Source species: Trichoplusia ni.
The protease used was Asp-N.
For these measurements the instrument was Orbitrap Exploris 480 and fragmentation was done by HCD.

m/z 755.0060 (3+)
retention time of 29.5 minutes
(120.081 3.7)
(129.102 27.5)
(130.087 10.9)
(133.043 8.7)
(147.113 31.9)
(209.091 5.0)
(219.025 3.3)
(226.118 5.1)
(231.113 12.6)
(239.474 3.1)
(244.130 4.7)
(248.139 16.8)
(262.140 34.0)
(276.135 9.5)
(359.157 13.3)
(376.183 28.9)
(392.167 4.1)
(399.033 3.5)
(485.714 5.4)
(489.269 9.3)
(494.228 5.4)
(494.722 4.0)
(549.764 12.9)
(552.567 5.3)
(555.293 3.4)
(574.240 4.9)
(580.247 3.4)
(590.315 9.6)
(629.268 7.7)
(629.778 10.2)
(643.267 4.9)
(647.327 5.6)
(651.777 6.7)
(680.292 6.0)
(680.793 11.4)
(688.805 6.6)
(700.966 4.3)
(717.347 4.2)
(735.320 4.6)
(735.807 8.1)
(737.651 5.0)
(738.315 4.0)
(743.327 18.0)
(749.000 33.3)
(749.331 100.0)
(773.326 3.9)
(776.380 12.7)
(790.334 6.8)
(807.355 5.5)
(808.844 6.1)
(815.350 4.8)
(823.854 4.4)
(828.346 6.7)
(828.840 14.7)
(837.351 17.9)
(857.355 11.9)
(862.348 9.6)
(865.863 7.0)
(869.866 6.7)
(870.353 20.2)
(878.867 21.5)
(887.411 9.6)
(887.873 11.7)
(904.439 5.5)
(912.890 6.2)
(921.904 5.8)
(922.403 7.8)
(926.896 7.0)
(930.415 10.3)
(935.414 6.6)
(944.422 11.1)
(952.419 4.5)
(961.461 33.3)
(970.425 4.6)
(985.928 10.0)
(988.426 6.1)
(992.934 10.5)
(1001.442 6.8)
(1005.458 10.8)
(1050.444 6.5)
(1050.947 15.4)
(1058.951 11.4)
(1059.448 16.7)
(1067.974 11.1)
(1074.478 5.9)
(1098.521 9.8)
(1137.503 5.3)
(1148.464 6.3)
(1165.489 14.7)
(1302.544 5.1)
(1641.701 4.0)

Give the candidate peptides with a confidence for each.
QFQSRC[Carbamidomethyl]PTC[Carbamidomethyl]HGQGETINDK
Chance of being right: 99%

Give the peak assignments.
147.113 (y1), 262.140 (y2), 376.183 (y3), 489.269 (y4), 590.315 (y5), 776.380 (y7), 904.439 (y8), 961.461 (y9), 1098.521 (y10), 549.764 (y10^2+), 629.778 (y11^2+), 808.844 (y14^2+), 930.415 (y16^2+), 1067.974 (y18^2+), 276.135 (b2), 647.327 (b5), 807.355 (b6), 1005.458 (b8), 1165.489 (b9), 1302.544 (b10), 651.777 (b10^2+), 680.292 (b11^2+), 837.351 (b14^2+), 887.873 (b15^2+), 944.422 (b16^2+), 1001.442 (b17^2+), 1058.951 (b18^2+), 129.102 (y1-H2O), 130.087 (y1-NH3), 244.130 (y2-H2O), 359.157 (y3-NH3), 887.411 (y8-NH3), 921.904 (y16-NH3^2+), 985.928 (y17-NH3^2+), 790.334 (b6-NH3), 988.426 (b8-NH3), 494.228 (b8-H2O^2+), 494.722 (b8-NH3^2+), 1148.464 (b9-NH3), 574.240 (b9-H2O^2+), 643.267 (b10-NH3^2+), 735.320 (b12-H2O^2+), 735.807 (b12-NH3^2+), 828.346 (b14-H2O^2+), 828.840 (b14-NH3^2+), 878.867 (b15-H2O^2+), 935.414 (b16-H2O^2+), 1050.444 (b18-NH3^2+), 248.139 (a2), 749.000 (precursor-H2O^3+), 749.331 (precursor-NH3^3+), 120.081 (immonium F), 133.043 (immonium C(cam)), 922.403 (y16-NH3^2+ M+1), 1050.947 (b18-NH3^2+ M+1), 1059.448 (b18^2+ M+1)

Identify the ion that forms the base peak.
m/z 749.331 is precursor-NH3^3+: the whole peptide after loss of ammonia.